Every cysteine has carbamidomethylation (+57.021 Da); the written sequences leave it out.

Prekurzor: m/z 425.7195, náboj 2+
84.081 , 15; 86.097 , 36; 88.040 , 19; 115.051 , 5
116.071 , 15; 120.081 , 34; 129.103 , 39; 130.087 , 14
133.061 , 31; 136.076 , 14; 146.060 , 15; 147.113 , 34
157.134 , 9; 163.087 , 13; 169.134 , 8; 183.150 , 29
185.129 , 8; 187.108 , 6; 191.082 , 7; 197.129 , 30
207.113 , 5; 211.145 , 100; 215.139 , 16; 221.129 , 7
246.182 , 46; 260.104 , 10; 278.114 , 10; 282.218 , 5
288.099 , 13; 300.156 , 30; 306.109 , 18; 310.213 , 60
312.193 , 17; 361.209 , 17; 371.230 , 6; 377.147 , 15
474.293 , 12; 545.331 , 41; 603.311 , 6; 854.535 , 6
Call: (+42.01)-NGYIDVK
ID confidence: 0.99
Mods: acetylation on the N-terminus
Chemical formula: C38H59N9O13
Order not fixed by the main ion series: N1-Y3
Peak identities: y1 (147.113); y2 (246.182); y3 (361.209); y4 (474.293); b3 (377.147); y1-H2O (129.103); y1-NH3 (130.087); Imm-K-NH3 (84.081); Imm-L/I (86.097); Imm-D (88.040); Imm-Y (136.076)

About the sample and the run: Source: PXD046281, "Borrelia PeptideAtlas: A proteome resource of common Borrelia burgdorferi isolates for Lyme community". Species sampled: Borreliella burgdorferi. The sample: run type: fraction series; strain: B31-5A4; extract: total proteome, high pH reversed-phase fractionation; fraction: fraction 10.